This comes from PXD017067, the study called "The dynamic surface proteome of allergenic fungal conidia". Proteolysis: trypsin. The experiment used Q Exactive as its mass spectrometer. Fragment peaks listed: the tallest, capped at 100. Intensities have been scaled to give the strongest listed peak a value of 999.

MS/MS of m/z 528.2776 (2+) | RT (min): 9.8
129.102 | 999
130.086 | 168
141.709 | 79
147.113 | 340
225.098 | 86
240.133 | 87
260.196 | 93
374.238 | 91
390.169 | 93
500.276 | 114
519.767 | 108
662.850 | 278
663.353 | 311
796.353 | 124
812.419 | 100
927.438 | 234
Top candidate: KDDHSVNLK
How sure: 0.99
Monoisotopic mass: 1054.5407 Da
Precursor error: -0.1 ppm
Backbone bonds with an ion: 5 of 8
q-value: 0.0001
Residues whose order the peaks leave open: D3-V6
Peaks accounted for: 147.11 = y1 | 260.20 = y2 | 374.24 = y3 | 812.42 = y7 | 927.44 = y8 | 796.35 = b7 | 129.10 = y1-18 | 130.09 = y1-17 | 390.17 = b7-17^2 | 519.77 = parent-17^2 | 225.10 = internal HS